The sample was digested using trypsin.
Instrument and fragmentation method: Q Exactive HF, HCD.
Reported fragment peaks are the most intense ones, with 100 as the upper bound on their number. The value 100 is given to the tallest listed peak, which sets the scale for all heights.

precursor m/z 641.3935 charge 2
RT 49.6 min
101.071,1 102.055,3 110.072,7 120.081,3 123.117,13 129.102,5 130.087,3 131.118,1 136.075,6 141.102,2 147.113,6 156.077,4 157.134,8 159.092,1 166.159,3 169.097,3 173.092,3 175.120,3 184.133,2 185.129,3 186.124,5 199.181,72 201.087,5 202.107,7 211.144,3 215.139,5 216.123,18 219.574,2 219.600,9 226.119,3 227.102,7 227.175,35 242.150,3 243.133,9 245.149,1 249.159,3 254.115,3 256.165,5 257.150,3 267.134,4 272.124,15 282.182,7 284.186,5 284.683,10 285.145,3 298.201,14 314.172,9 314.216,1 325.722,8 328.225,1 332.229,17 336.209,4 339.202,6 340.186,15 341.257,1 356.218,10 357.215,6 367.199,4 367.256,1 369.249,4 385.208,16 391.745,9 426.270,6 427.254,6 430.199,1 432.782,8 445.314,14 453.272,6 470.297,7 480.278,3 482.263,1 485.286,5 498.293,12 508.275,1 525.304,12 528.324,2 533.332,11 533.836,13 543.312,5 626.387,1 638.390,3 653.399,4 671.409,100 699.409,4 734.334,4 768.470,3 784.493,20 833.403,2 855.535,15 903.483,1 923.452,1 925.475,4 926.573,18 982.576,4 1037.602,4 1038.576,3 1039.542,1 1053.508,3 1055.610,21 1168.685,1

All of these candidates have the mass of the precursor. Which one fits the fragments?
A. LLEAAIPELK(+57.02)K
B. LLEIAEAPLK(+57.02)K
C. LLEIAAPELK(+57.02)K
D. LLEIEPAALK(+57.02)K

(A)

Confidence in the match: 0.90
Interpreted peaks: 147.113 -> y1, 332.229 -> y2, 445.314 -> y3, 671.409 -> y5, 336.209 -> y5^2, 784.493 -> y6, 855.535 -> y7, 926.573 -> y8, 1055.610 -> y9, 1168.685 -> y10, 227.175 -> b2, 356.218 -> b3, 427.254 -> b4, 498.293 -> b5, 129.102 -> y1-H2O, 130.087 -> y1-NH3, 314.216 -> y2-H2O, 653.399 -> y5-H2O, 1037.602 -> y9-H2O, 1038.576 -> y9-NH3, 480.278 -> b5-H2O, 199.181 -> a2, 328.225 -> a3, 470.297 -> a5, 157.134 -> int. AI-CO, 173.092 -> int. EA-CO, 185.129 -> int. AI, 201.087 -> int. EA, 211.144 -> int. IP, 215.139 -> int. LE-CO, 227.102 -> int. PE, 243.133 -> int. LE, 254.115 -> int. EAA-H2O, 256.165 -> int. AAI, 272.124 -> int. EAA, 282.182 -> int. AIP, 314.172 -> int. LEA, 340.186 -> int. IPE, 385.208 -> int. LEAA, 453.272 -> int. IPEL, 525.304 -> int. PELK(+57.02), 102.055 -> imm. E